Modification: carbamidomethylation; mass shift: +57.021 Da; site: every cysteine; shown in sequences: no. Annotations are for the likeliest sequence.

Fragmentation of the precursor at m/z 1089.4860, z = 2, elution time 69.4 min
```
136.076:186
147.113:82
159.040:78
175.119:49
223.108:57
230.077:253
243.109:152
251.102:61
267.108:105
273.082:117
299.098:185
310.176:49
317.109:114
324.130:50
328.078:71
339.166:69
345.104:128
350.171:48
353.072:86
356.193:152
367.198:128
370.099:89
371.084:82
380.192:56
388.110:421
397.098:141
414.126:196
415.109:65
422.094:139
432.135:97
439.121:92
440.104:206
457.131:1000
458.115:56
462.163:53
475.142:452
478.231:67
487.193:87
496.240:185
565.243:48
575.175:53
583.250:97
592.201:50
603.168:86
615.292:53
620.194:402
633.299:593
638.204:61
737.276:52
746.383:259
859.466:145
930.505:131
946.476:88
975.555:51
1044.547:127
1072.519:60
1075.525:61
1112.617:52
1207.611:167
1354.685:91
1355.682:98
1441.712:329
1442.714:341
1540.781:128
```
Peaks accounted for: y(1) = 147.11 | y(2) = 310.18 | y(3) = 367.20 | y(4) = 496.24 | y(5) = 633.30 | y(6) = 746.38 | y(7) = 859.47 | y(8) = 930.51 | y(9) = 1044.55 | y(10) = 1207.61 | y(11) = 1354.69 | y(12) = 1441.71 | y(13) = 1540.78 | b(1) = 159.04 | b(2) = 273.08 | b(3) = 388.11 | b(4) = 475.14 | b(5) = 638.20 | b(6) = 737.28 | y(3)-NH3 = 350.17 | y(4)-H2O = 478.23 | y(5)-H2O = 615.29 | b(3)-H2O = 370.10 | b(3)-NH3 = 371.08 | b(4)-H2O = 457.13 | b(4)-NH3 = 458.12 | b(5)-H2O = 620.19 | internal SY-CO = 223.11 | internal ND = 230.08 | internal SY = 251.10 | internal HE = 267.11 | internal NDS-H2O = 299.10 | internal NDS = 317.11 | internal HEG = 324.13 | internal LHE = 380.19 | internal HEGY = 487.19 | Imm-Y = 136.08 | y(11) isotope = 1355.68 | y(12) isotope = 1442.71
Possible identities:
1. [Carbamyl]-DNDSYVSFYNALLHEGYK, probable
Mods: carbamylation on the N-terminus | Monoisotopic mass: 2176.9702 Da | Explained intensity: 75% | Bond coverage: 17 of 17 | Source protein: Apoptotic protease-activating factor 1 (APAF1, O14727) | Location: 64-81 | Species: Homo sapiens

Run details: The analysed material came from Homo sapiens. Sample details: clinical group: histologically normal; time: adult; material: monocytes; extract: basic reversed-phase peptide fractionation; method: basic reversed-phase fractionation, LTQ Orbitrap Elite; fraction: 24. The sample was digested using trypsin. The fragments were produced by HCD.